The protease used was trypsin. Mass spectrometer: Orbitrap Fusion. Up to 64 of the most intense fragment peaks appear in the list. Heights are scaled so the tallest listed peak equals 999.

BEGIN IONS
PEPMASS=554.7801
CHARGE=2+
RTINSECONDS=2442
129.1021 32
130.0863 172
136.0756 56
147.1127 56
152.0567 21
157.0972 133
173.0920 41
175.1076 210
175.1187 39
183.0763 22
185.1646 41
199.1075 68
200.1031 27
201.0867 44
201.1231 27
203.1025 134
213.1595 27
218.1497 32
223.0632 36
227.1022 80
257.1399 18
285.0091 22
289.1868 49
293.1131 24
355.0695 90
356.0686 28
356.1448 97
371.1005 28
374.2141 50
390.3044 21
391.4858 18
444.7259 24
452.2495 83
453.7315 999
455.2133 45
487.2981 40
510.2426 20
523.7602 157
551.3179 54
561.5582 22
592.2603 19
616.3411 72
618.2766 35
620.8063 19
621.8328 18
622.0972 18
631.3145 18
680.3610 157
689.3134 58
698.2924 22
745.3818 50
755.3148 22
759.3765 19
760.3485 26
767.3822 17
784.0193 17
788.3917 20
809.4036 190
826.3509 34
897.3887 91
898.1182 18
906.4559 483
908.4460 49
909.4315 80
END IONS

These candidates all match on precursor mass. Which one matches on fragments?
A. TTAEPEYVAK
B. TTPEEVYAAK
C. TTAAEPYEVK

B, that is, TTPEEVYAAK.

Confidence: near certain, 99%
Assigned peaks:
y(8)^2	453.7315
y(8)	906.4559
a(2)	175.1076
y(7)	809.4036
y(1)-17	130.0863
y(6)	680.3610
b(2)	203.1025
internal PEE	356.1448
y(4)	452.2495
internal PE	227.1022
internal TP	199.1075
internal PEEVYA	689.3134
imm. Y	136.0756
y(1)	147.1127
y(5)	551.3179
y(3)	289.1868
internal PEEV	455.2133
internal PEEVY	618.2766
y(1)-18	129.1021
y(2)	218.1497
y(2)-17	201.1231
y(8)-18^2	444.7259